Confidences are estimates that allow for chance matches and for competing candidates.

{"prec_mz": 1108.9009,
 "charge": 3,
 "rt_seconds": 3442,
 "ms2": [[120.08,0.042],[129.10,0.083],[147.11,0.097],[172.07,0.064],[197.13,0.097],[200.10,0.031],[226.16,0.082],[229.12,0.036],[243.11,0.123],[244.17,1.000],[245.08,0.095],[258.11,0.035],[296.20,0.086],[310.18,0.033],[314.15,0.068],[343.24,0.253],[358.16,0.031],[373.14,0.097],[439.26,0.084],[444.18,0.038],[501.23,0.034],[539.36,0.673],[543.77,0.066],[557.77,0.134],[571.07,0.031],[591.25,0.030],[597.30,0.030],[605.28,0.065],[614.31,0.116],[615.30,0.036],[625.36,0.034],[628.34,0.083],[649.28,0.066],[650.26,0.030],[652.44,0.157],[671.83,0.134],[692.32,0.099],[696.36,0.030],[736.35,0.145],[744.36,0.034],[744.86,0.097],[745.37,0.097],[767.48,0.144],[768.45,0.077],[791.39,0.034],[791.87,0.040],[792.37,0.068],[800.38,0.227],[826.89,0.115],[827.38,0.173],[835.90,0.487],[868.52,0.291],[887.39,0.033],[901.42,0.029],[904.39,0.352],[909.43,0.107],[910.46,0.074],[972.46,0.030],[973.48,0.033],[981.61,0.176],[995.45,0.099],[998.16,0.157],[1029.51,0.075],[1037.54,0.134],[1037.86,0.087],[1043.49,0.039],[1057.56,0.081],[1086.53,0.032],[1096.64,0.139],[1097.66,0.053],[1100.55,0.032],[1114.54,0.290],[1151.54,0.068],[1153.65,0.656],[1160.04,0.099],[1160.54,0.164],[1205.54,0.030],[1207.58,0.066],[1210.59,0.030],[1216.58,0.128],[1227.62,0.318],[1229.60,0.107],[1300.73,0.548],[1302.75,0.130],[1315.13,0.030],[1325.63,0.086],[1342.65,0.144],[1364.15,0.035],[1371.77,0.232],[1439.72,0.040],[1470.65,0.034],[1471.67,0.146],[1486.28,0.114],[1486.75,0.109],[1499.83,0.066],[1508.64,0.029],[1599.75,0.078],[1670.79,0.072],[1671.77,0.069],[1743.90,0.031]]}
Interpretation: [+42.0106]-RRNGAAGPHSPDPLLDEQAFGDLTDLPVVPK
Certainty: 90%
Elemental formula: C146H230N42O47; Monoisotopic mass: 3323.6899 Da; Mass error: -2.7 ppm; Taxon: Homo sapiens; Precursor neutral mass: 3323.681 Da; Stretches of unproven order: R1-L15, D16-E17, P27-V28
Matched peaks: 244.17: y2 | 539.36: y5 | 1153.65: y11 | 1300.73: y12 | 868.52: y8 | 343.24: y3 | 1371.77: y13 | 981.61: y9 | 652.44: y6 | 767.48: y7 | 1096.64: y10 | 243.11: int. NGA | 147.11: y1 | 373.14: int. DEQ | 296.20: int. PVV | 439.26: int. DPLL | 129.10: y1-H2O | 226.16: y2-H2O | 1029.51: b10-NH3 | 314.15: int. NGAA | 1499.83: y14 | 120.08: F immonium | 444.18: int. DEQA | 1086.53: b20^2+ | 200.10: int. GAA | 1743.90: y16

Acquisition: The sample is from Homo sapiens. For these spectra the fragmentation method was HCD.